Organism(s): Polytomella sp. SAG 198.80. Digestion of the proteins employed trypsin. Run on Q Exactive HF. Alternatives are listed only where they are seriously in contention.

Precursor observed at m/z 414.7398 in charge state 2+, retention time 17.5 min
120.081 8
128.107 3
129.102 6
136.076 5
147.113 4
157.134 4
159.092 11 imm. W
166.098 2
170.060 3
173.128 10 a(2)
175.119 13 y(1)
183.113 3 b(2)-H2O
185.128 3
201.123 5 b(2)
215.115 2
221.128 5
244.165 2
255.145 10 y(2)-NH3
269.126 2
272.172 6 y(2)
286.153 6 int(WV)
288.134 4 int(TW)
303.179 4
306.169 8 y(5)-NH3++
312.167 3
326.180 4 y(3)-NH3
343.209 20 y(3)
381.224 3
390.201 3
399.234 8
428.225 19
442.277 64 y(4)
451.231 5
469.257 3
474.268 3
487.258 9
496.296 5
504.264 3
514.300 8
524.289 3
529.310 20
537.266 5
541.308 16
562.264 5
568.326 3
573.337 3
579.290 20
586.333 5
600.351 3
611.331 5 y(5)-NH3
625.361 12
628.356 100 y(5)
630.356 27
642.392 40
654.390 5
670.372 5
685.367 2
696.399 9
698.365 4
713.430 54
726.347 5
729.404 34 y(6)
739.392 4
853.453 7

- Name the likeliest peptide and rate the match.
  1. VTWVAPR [99%]

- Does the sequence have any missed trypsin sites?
  None present.

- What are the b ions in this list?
  b2.

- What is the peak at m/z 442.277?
  m/z 442.277 corresponds to y(4), i.e. the last 4 residues (VAPR), charge 1+.

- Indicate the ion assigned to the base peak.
  That's y(5) at m/z 628.356, in other words the last 5 residues (WVAPR), charge 1+.